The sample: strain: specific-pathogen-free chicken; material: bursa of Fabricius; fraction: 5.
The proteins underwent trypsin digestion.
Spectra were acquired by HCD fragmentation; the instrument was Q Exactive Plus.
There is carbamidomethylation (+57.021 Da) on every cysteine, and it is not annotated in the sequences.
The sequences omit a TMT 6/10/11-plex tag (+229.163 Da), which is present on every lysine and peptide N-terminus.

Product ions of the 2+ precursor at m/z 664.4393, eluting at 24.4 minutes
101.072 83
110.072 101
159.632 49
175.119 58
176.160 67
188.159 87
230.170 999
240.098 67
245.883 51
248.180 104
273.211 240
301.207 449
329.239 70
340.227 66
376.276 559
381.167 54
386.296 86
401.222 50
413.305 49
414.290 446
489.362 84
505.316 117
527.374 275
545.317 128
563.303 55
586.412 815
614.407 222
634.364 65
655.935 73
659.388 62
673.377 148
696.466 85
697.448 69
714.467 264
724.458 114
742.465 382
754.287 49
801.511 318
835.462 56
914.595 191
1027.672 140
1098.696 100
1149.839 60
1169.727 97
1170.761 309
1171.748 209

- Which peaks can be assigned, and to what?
  376.276 y1 +K | 489.362 y2 +L | 586.412 y3 +P | 714.467 y4 +Q | 914.595 y6 +LS | 1027.672 y7 +I | 301.207 b1 +A | 414.290 b2 +I | 527.374 b3 +L | 614.407 b4 +S | 742.465 b5 +Q | 697.448 y4-NH3 | 724.458 b5-H2O | 273.211 a1 | 386.296 a2 | 101.072 immonium Q | 230.170 intact tag

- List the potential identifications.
  AILSQPLK
ID confidence: 0.99

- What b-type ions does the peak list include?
  b1, b2, b3, b4 and b5.

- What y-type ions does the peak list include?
  y1, y2, y3, y4, y6 and y7.